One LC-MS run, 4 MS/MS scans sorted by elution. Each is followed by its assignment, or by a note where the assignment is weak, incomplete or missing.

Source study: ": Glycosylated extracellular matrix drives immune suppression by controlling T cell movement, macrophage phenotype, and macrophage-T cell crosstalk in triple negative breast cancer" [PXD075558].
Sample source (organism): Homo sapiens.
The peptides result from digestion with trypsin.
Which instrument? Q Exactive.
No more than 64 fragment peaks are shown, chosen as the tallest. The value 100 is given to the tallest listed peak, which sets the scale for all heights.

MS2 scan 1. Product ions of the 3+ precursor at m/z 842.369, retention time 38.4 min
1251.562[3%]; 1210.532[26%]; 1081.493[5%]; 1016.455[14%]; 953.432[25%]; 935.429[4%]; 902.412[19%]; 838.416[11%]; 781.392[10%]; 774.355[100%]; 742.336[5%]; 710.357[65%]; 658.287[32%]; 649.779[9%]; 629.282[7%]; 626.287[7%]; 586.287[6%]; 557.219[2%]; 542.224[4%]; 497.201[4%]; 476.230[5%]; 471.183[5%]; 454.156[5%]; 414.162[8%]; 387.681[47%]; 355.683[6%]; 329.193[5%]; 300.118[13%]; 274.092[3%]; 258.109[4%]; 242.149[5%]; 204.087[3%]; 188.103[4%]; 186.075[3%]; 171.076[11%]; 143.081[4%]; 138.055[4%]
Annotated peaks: 143.081 = int GP[+15.9949]-CO, 171.076 = int GP[+15.9949], 258.109 = int P[+15.9949]GS, 300.118 = int GEP[+15.9949], 329.193 = y3, 355.683 = y7-CH4SO++, 387.681 = y7++, 414.162 = b5, 471.183 = int P[+15.9949]GENG, 476.230 = y4, 542.224 = b7, 557.219 = int P[+15.9949]GSP[+15.9949]GE, 626.287 = y13-CH4SO++, 649.779 = y13-NH3++, 658.287 = y13++, 710.357 = y7-CH4SO, 774.355 = y7, 781.392 = y8-CH4SO, 838.416 = y9-CH4SO, 902.412 = y9, 935.429 = b11-H2O, 953.432 = b11, 1016.455 = y10, 1210.532 = b14
Top candidate: GDAGP[+15.9949]AGPKGEP[+15.9949]GSP[+15.9949]GENGAP[+15.9949]GQM[+15.9949]GPR (prob. 0.35); or another sequence or form (prob. 0.65)

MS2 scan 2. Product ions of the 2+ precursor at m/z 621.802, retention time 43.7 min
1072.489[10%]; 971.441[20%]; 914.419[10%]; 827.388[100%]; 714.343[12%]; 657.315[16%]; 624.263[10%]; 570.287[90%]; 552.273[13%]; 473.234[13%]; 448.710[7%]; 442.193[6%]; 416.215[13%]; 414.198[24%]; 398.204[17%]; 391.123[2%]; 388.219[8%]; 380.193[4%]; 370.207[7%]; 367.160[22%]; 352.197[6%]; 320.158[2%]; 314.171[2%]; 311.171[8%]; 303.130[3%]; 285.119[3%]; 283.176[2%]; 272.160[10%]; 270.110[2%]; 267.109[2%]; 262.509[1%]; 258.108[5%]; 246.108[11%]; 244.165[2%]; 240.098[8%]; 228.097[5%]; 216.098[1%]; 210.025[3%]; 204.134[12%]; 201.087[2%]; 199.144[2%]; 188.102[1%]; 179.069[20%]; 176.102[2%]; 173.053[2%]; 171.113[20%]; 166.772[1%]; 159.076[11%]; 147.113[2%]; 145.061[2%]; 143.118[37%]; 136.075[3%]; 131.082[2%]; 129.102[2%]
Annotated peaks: 129.102 = y1-H2O, 131.082 = int TG-CO, 143.118 = a2, 145.061 = int GS, 147.113 = y1, 159.076 = int TG, 171.113 = b2, 173.053 = int DG, 201.087 = int SP[+15.9949], 204.134 = y2, 228.097 = int TGS-H2O, 240.098 = int GSP[+15.9949]-H2O, 244.165 = a3, 246.108 = int TGS, 258.108 = int GSP[+15.9949], 270.110 = int GPD, 272.160 = b3, 311.171 = b4-H2O, 320.158 = y7-H2O++, 367.160 = int PGPD, 388.219 = a5, 398.204 = b5-H2O, 414.198 = y9++, 416.215 = b5, 448.710 = y10-H2O++, 473.234 = y5, 552.273 = y6-H2O, 570.287 = y6, 657.315 = y7, 714.343 = y8, 827.388 = b10, 914.419 = y10, 971.441 = y11, 1072.489 = y12
Top candidate: GLTGSP[+15.9949]GSPGPDGK (prob. 0.75); or another sequence or form (prob. 0.25)

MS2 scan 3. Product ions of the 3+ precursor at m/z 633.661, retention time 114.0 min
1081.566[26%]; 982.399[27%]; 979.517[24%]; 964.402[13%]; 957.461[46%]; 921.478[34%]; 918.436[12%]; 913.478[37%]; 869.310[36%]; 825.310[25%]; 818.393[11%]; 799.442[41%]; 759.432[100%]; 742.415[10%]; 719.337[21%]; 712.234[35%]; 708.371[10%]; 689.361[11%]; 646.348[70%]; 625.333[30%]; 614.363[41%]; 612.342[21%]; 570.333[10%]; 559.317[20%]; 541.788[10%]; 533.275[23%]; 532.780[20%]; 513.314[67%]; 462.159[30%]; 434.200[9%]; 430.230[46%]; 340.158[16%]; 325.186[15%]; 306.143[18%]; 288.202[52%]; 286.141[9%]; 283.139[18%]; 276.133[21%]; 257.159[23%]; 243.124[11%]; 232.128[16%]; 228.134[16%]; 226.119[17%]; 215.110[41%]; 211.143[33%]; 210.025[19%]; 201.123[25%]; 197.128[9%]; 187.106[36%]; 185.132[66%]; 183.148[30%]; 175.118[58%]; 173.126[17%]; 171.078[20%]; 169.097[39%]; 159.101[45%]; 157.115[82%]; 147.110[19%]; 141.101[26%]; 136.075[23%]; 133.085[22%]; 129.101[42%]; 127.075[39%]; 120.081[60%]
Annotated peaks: 120.081 = immonium F, 175.118 = y1, 257.159 = y4++, 283.139 = int PAN, 306.143 = b3, 340.158 = int PANG, 434.200 = b4, 513.314 = y4, 532.780 = y10-NH3++, 533.275 = b5, 614.363 = y5, 719.337 = b7, 742.415 = y6, 799.442 = y7, 818.393 = b8, 913.478 = y8, 1081.566 = y10
Top candidate: TGFQVDAVPANGQTPIQR (prob. 0.99)
Chemical formula: C82H131N25O27 | Intensity explained: 26% | Backbone bonds with an ion: 11 of 17 | Peptide ends: one end was not made by the enzyme

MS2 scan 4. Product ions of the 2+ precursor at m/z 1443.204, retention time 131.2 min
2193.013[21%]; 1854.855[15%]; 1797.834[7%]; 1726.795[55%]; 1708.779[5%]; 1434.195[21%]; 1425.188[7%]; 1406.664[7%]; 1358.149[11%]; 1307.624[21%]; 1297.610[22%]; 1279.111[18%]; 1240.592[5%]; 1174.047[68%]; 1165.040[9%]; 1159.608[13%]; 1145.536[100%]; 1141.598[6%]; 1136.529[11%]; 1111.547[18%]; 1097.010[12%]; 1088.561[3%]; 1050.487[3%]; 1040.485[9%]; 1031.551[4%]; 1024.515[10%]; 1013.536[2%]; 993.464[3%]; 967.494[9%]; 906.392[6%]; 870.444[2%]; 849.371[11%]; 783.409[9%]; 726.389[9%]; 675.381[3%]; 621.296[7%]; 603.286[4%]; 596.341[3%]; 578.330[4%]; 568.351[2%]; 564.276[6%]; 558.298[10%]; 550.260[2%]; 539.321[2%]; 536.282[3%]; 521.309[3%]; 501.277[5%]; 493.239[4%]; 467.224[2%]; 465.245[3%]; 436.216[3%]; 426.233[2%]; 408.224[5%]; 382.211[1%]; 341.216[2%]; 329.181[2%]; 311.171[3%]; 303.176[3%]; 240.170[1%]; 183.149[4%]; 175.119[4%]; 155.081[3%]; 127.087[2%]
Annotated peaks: no assignments
Top candidate: no reliable match